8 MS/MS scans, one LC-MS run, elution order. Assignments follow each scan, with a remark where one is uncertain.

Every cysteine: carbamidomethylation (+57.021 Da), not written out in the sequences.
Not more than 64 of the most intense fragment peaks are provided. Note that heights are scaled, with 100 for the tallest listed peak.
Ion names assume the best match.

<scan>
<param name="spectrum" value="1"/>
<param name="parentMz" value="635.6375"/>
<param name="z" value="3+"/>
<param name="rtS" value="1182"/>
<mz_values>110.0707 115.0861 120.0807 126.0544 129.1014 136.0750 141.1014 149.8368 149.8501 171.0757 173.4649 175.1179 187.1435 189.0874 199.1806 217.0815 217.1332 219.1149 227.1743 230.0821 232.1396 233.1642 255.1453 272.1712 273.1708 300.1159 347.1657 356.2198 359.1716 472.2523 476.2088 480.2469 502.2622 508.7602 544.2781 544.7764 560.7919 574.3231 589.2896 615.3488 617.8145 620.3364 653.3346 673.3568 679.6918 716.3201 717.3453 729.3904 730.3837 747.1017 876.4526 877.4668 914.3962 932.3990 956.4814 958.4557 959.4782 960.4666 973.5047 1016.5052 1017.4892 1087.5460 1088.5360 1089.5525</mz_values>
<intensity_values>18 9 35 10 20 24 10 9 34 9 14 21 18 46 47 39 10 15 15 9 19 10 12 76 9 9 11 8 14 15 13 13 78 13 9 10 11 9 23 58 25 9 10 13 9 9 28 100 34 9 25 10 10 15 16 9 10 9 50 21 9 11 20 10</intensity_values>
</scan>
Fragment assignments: y1 +R at 175.1179 | y2 +P at 272.1712 | y4 +TE at 502.2622 | y5 +L at 615.3488 | y6 +N at 729.3904 | y7 +F at 876.4526 | y8 +P at 973.5047 | y9 +D at 1088.5360 | y9²⁺ at 544.7764 | b2 +SE at 217.0815 | b7 at 932.3990 | y2-NH3 at 255.1453 | y8-NH3 at 956.4814 | b3-H2O at 300.1159 | b7-H2O at 914.3962 | a2 at 189.0874 | int. PFN at 359.1716 | int. TQK[GG] at 472.2523 | F immonium at 120.0807
Candidate: SETQK[GG]EDPFNLTEPR
Match confidence: 0.99
PTMs: a diglycine remnant of ubiquitin on K5
Elemental formula: C80H125N23O31
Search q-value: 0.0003
From protein: Zinc finger protein 281 (Znf281, Q99LI5)
Species: Mus musculus
Neutral mass: 1903.891 Da

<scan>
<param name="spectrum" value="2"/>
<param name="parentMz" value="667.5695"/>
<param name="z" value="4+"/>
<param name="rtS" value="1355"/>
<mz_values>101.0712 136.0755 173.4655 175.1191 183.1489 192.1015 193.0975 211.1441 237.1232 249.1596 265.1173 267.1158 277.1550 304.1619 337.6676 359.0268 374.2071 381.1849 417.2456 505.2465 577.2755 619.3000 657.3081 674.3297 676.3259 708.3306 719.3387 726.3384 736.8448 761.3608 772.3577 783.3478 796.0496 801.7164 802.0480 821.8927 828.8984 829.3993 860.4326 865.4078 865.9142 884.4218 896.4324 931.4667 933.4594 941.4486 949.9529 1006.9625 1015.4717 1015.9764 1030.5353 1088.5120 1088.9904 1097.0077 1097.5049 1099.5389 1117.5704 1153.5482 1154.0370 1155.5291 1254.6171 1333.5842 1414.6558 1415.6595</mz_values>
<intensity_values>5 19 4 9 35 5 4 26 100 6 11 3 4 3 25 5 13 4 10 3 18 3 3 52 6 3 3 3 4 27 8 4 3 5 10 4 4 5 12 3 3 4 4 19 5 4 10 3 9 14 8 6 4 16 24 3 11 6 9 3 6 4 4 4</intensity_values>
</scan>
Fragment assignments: y1 +R at 175.1191 | y2 +E at 304.1619 | y3 +I at 417.2456 | y4 +C at 577.2755 | y5 +P at 674.3297 | y5²⁺ at 337.6676 | y6 +S at 761.3608 | y6²⁺ at 381.1849 | y7 +V at 860.4326 | y8 +A at 931.4667 | y9 +V at 1030.5353 | y10 +S at 1117.5704 | y11 +H at 1254.6171 | y12 +C at 1414.6558 | y13²⁺ +K[GG] at 828.8984 | y15²⁺ +NQ at 949.9529 | y16²⁺ +M at 1015.4717 | y17²⁺ +Y at 1097.0077 | y18²⁺ +L at 1153.5482 | y19³⁺ +P at 801.7164 | b2 +TY at 265.1173 | y5-NH3 at 657.3081 | y11-NH3²⁺ at 619.3000 | y14-NH3²⁺ at 884.4218 | y16-NH3²⁺ at 1006.9625 | a2 at 237.1232 | int. PL-CO at 183.1489 | int. PL at 211.1441 | int. LY-CO at 249.1596 | int. LY at 277.1550 | int. YPL at 374.2071 | int. PLYM at 505.2465 | Q immonium at 101.0712 | Y immonium at 136.0755 | y19³⁺ isotope at 802.0480 | y13²⁺ isotope at 829.3993 | y16²⁺ isotope at 1015.9764 | y17²⁺ isotope at 1097.5049 | y12 isotope at 1415.6595
Candidate: TYPLYMNQK[GG]CHSVAVSPCIER
Match confidence: 0.99
PTMs: a diglycine remnant of ubiquitin on K9
Elemental formula: C114H179N33O35S3
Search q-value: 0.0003
From protein: N-myc-interactor (Nmi, O35309)
Species: Mus musculus
Neutral mass: 2666.249 Da

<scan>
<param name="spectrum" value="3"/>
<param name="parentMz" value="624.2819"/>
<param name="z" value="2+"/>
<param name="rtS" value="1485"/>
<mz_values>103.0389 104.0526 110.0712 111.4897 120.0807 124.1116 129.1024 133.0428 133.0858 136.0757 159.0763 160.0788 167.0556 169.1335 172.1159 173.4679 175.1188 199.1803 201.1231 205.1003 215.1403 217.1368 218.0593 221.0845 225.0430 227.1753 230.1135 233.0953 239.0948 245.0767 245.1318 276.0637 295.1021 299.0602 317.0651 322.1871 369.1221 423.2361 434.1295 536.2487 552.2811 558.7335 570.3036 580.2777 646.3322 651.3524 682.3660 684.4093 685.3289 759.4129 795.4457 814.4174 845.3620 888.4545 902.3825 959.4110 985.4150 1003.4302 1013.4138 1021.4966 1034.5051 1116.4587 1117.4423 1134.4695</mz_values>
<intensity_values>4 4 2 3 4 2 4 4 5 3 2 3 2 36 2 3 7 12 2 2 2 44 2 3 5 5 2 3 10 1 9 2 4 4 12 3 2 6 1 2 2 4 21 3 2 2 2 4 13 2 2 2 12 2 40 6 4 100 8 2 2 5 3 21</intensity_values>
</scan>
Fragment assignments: y1 +R at 175.1188 | y2 +F at 322.1871 | y3 +T at 423.2361 | y4 +F at 570.3036 | y5 +D at 685.3289 | y6 +C at 845.3620 | y7 +G at 902.3825 | y8 +T at 1003.4302 | y9 +M at 1134.4695 | b2 +LM at 245.1318 | y8-H2O at 985.4150 | y9-H2O at 1116.4587 | y9-NH3 at 1117.4423 | y9-H2O²⁺ at 558.7335 | a2 at 217.1368 | int. TG at 159.0763 | int. MT-CO at 205.1003 | int. GC at 218.0593 | int. MT at 233.0953 | int. CD at 276.0637 | M immonium at 104.0526 | F immonium at 120.0807 | C(cam) immonium at 133.0428
Candidate: LMTGCDFTFR
Match confidence: 0.50
Runners-up: IMTGCDFTFR 0.50
Neutral mass: 1246.549 Da

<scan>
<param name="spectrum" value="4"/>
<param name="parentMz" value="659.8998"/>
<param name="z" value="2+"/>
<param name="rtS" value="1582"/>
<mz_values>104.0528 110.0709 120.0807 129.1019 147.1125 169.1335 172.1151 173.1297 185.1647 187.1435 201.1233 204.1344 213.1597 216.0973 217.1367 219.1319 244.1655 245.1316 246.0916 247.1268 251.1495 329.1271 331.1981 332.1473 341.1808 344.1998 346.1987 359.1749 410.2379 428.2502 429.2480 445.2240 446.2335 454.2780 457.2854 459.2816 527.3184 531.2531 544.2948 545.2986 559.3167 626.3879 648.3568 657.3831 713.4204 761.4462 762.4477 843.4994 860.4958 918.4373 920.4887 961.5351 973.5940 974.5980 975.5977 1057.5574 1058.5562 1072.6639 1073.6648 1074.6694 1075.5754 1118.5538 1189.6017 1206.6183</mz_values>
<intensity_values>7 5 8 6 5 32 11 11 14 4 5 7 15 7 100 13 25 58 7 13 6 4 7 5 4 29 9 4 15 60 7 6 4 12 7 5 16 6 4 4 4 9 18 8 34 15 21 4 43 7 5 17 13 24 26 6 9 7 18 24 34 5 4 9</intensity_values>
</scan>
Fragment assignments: y1 +K at 147.1125 | y2 +G at 204.1344 | y9 at 1074.6694 | b2 +ML at 245.1316 | y1-H2O at 129.1019 | y4-H2O at 428.2502 | a2 at 217.1367 | M immonium at 104.0528 | F immonium at 120.0807
Candidate: MLKKPKFELGK
Match confidence: 0.90
PTMs: none
Elemental formula: C62H107N15O14S
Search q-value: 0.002
Neutral mass: 1317.785 Da

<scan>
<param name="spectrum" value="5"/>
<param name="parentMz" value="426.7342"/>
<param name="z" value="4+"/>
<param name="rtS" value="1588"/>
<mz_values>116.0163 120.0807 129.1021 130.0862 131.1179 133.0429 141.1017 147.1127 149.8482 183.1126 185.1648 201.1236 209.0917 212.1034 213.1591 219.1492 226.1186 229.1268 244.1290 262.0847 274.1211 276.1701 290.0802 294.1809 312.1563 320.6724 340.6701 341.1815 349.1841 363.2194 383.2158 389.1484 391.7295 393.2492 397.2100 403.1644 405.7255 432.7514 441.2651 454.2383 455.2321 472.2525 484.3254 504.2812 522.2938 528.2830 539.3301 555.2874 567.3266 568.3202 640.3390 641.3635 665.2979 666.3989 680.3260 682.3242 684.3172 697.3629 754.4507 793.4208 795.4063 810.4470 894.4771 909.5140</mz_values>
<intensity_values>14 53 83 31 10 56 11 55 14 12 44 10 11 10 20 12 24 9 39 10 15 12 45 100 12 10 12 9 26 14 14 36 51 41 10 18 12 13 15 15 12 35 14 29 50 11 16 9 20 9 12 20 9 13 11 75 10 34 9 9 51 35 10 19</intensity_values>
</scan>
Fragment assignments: y1 +K at 147.1127 | y2 +F at 294.1809 | y3 +V at 393.2492 | y4 +E at 522.2938 | y5 +C at 682.3242 | y6 +L at 795.4063 | y7 +V at 894.4771 | y8²⁺ +L at 504.2812 | b2 +KD at 244.1290 | b3 +P at 341.1815 | b5 +NK[GG] at 697.3629 | b5²⁺ at 349.1841 | b6 +L at 810.4470 | b6²⁺ at 405.7255 | b7 +V at 909.5140 | y1-H2O at 129.1021 | y1-NH3 at 130.0862 | y2-H2O at 276.1701 | y5-NH3 at 665.2979 | b2-H2O at 226.1186 | b5-NH3²⁺ at 340.6701 | b6-NH3 at 793.4208 | b6-NH3²⁺ at 397.2100 | int. LV-CO at 185.1648 | int. PN at 212.1034 | int. LV at 213.1591 | int. CE-CO at 262.0847 | int. LC at 274.1211 | int. CE at 290.0802 | int. CEV at 389.1484 | int. LCE at 403.1644 | int. PNK[GG] at 454.2383 | int. PNK[GG]L at 567.3266 | F immonium at 120.0807 | C(cam) immonium at 133.0429
Candidate: KDPNK[GG]LVLCEVFK
Match confidence: 0.98
PTMs: a diglycine remnant of ubiquitin on K5
Elemental formula: C76H126N20O22S
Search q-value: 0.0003
From protein: Glutamine synthetase (Glul, P15105)
Species: Mus musculus
Neutral mass: 1702.908 Da

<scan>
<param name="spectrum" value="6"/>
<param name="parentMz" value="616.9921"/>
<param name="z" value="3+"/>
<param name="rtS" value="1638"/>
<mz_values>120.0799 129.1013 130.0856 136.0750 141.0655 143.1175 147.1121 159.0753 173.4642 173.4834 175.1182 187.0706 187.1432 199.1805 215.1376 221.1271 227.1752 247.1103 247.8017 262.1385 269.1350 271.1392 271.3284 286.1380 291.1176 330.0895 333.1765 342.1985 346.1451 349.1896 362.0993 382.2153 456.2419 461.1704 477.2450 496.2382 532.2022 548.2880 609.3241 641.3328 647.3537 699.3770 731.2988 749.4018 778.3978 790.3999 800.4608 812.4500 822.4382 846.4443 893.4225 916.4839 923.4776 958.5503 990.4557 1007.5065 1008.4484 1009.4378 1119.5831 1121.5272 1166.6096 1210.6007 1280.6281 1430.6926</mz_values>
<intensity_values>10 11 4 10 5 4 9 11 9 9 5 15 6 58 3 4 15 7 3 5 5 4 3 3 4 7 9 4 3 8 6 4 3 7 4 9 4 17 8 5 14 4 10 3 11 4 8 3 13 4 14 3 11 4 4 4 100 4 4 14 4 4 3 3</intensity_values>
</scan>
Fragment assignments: y1 +K at 147.1121 | y2 +D at 262.1385 | y3 +A at 333.1765 | y4 +Y at 496.2382 | y5 +L at 609.3241 | y8 +GGV at 822.4382 | y9 +T at 923.4776 | b2 +GE at 187.0706 | b3 +V at 286.1380 | b5 +GL at 456.2419 | y1-H2O at 129.1013 | y1-NH3 at 130.0856 | a2 at 159.0753 | Y immonium at 136.0750
Candidate: GEVGLLDK[GG]TGGVLYADK
Match confidence: 0.99
PTMs: a diglycine remnant of ubiquitin on K8
Elemental formula: C81H133N21O28
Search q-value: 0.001
From protein: Peroxisomal sarcosine oxidase (Pipox, Q9D826)
Species: Mus musculus
Neutral mass: 1847.954 Da
Probably mixed in: LIDDMVAQAMK, charge 2, m/z 617.81; its peaks: b2 at 227.1752 | b3 at 342.1985 | y3 at 349.1896 | y4 at 477.2450 | y6 at 647.3537 | y8 at 893.4225 | y9 at 1008.4484 | y10 at 1121.5272

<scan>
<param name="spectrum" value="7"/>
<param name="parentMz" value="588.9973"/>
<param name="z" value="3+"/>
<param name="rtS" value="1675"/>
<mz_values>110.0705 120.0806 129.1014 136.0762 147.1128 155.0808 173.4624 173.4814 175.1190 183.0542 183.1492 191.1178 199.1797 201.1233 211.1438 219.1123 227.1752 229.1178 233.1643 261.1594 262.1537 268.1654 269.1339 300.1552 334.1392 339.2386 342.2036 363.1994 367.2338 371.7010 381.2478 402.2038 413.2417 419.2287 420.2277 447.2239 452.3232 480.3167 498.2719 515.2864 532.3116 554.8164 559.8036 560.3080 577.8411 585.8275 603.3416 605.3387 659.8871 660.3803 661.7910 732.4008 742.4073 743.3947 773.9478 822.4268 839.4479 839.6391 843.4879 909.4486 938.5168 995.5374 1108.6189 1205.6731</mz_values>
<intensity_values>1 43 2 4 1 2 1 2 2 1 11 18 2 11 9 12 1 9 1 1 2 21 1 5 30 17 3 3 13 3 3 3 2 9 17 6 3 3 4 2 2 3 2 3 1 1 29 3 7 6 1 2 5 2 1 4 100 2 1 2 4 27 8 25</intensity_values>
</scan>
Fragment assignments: y1 +R at 175.1190 | y2 +S at 262.1537 | y3 +T at 363.1994 | y4 +K[GG] at 605.3387 | y5²⁺ +H at 371.7010 | y6 +P at 839.4479 | y6²⁺ at 420.2277 | y7 +V at 938.5168 | y8 +G at 995.5374 | y8²⁺ at 498.2719 | y9 +L at 1108.6189 | y9²⁺ at 554.8164 | y10 +P at 1205.6731 | y10²⁺ at 603.3416 | y11²⁺ +L at 659.8871 | y13²⁺ +DI at 773.9478 | b2 +FA at 219.1123 | b3 +D at 334.1392 | b4 +I at 447.2239 | b5 +L at 560.3080 | y6-NH3 at 822.4268 | a2 at 191.1178 | a4 at 419.2287 | a5 at 532.3116 | int. LP-CO at 183.1492 | int. IL-CO at 199.1797 | int. DI-CO at 201.1233 | int. LP at 211.1438 | int. IL at 227.1752 | int. DI at 229.1178 | int. PLG at 268.1654 | int. ADI at 300.1552 | int. DIL at 342.2036 | int. PLGV at 367.2338 | int. LPLG at 381.2478 | int. ADIL at 413.2417 | H immonium at 110.0705 | F immonium at 120.0806
Candidate: FADILPLGVPHK[GG]TSR
Match confidence: 0.99
PTMs: a diglycine remnant of ubiquitin on K12
Elemental formula: C80H129N23O22
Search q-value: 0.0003
From protein: Cytochrome P450 (Cyp2d22, Q9JKY7)
Species: Mus musculus
Neutral mass: 1763.970 Da

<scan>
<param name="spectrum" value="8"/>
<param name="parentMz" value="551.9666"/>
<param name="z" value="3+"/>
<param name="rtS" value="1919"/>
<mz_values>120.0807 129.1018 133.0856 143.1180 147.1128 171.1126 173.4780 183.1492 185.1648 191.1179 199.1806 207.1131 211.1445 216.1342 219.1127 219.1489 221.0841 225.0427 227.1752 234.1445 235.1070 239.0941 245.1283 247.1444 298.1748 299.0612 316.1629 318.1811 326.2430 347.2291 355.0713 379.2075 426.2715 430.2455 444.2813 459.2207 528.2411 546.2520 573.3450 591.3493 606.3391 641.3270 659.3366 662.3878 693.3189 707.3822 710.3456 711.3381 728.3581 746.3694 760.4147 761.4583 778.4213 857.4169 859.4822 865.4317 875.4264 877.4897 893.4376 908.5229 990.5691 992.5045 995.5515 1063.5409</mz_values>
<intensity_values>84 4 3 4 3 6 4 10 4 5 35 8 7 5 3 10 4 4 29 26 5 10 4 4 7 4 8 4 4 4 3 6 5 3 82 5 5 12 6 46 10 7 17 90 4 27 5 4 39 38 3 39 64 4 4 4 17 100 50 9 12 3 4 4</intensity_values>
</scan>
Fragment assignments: y1 +K at 147.1128 | y2 +S at 234.1445 | y3 +I at 347.2291 | y4 +P at 444.2813 | y5 +F at 591.3493 | y6 +A at 662.3878 | y7 +V at 761.4583 | y8 +F at 908.5229 | y9 +S at 995.5515 | b3 +K[GG]SE at 459.2207 | b4 +S at 546.2520 | b5 +L at 659.3366 | b6 +S at 746.3694 | b7 +F at 893.4376 | b8 +V at 992.5045 | b9 +A at 1063.5409 | y1-H2O at 129.1018 | y2-H2O at 216.1342 | y4-H2O at 426.2715 | y5-H2O at 573.3450 | b4-H2O at 528.2411 | b5-H2O at 641.3270 | b6-H2O at 728.3581 | b7-H2O at 875.4264 | int. VA-CO at 143.1180 | int. VA at 171.1126 | int. PI-CO at 183.1492 | int. AF-CO at 191.1179 | int. SF-CO at 207.1131 | int. PI at 211.1445 | int. AF at 219.1127 | int. FV-CO at 219.1489 | int. SF at 235.1070 | int. FP at 245.1283 | int. FV at 247.1444 | int. PIS at 298.1748 | int. AFP at 316.1629 | int. FVA at 318.1811 | F immonium at 120.0807
Candidate: K[GG]SESLSFVAFPISK
Match confidence: 0.99
PTMs: a diglycine remnant of ubiquitin on K1
Elemental formula: C76H120N18O23
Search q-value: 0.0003
From protein: T-cell immunoglobulin and mucin domain-containing protein 2 (Timd2, Q8R183)
Species: Mus musculus
Neutral mass: 1652.878 Da
Probably mixed in: ILVATNLFGR, charge 2, m/z 552.33; its peaks: b2 at 227.1752 | b3 at 326.2430 | y3 at 379.2075 | y5 at 606.3391 | y6 at 707.3822 | y7 at 778.4213 | y8 at 877.4897 | y9 at 990.5691

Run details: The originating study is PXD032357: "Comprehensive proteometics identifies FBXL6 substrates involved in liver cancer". Sample organism: Mus musculus. Recorded for this sample: material: liver tissue; health: normal tissue. Digest: trypsin. Fragmentation: HCD; instrument: Orbitrap Fusion.